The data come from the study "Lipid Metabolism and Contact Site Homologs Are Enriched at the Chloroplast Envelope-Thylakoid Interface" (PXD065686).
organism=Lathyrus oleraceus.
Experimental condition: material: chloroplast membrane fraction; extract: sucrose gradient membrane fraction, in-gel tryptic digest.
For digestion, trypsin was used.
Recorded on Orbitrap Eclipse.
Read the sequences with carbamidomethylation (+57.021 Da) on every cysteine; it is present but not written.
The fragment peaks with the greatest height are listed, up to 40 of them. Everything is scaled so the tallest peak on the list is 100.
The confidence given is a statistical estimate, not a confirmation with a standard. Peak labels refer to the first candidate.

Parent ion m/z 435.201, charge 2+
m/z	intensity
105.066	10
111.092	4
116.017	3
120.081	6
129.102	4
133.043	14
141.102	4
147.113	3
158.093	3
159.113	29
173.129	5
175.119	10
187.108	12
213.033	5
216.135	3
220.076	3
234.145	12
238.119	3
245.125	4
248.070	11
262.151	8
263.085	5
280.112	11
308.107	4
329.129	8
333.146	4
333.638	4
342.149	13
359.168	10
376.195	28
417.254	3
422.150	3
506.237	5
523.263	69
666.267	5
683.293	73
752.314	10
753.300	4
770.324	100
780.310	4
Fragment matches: 770.324 [y(6)]; 683.293 [y(5)]; 523.263 [y(4)]; 159.113 [a(2)]; 376.195 [y(3)]; 133.043 [immonium C(cam)]; 342.149 [y(5)++]; 187.108 [b(2)]; 280.112 [internal CF-CO]; 248.070 [internal SC]; 752.314 [y(6)-H2O]; 175.119 [y(1)]; 359.168 [y(3)-NH3]; 262.151 [y(2)]; 329.129 [b(3)-H2O]; 120.081 [immonium F]; 666.267 [y(5)-NH3]; 506.237 [y(4)-NH3]; 333.146 [y(5)-H2O++]; 308.107 [internal CF]; 245.125 [y(2)-NH3]; 753.300 [y(6)-NH3]; 333.638 [y(5)-NH3++]; 220.076 [internal SC-CO]; 422.150 [internal CFN]; 158.093 [y(1)-NH3]
Candidate sequences: {"VSCFNSR": "firm, 99%"}
Modifications: only the fixed ones
Molecular formula: C35H56N12O12S
Explained intensity: 87%
Cleavages seen: 6 of 6
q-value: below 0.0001
Measured neutral mass: 868.387 Da
Residues whose order the peaks leave open: none